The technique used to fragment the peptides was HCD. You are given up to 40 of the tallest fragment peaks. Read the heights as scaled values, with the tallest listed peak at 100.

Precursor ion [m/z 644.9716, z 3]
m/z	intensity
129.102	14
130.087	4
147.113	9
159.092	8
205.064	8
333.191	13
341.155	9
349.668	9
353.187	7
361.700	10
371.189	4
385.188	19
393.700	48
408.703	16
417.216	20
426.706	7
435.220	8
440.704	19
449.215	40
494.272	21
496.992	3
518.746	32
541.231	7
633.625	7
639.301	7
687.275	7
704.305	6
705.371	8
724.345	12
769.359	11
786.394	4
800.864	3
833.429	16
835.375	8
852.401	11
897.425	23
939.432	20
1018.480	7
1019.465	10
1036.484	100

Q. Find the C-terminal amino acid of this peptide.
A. Lysine (K)

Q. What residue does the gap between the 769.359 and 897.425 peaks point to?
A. The difference is 128.066, which corresponds to glutamine (Q), residue mass 128.059.

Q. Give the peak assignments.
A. y1 +K (147.113), y2 +W (333.191), y5 +NNY (724.345), y6 +Q (852.401), y6 2+ (426.706), y7 +S (939.432), y8 +P (1036.484), y8 2+ (518.746), b4 (494.272), b6 2+ +GM(ox) (349.668), b7 +A (769.359), b7 2+ (385.188), b8 +Q (897.425), b8 2+ (449.215), b14 2+ (800.864), y1-H2O (129.102), y1-NH3 (130.087), y6-NH3 (835.375), y8-H2O (1018.480), y8-NH3 (1019.465), b6-NH3 2+ (341.155), b7-CH4SO (705.371), b8-CH4SO (833.429), b8-NH3 2+ (440.704), prec-NH3 3+ (639.301), internal-GM(ox) (205.064), imm W (159.092)

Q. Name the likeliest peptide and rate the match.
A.
1) KEVHGM(ox)AQPSQNNYWK, probability 0.99

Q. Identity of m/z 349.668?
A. What appears at m/z 349.668 is b6 2+, namely the first 6 residues (KEVHGM), charge 2+.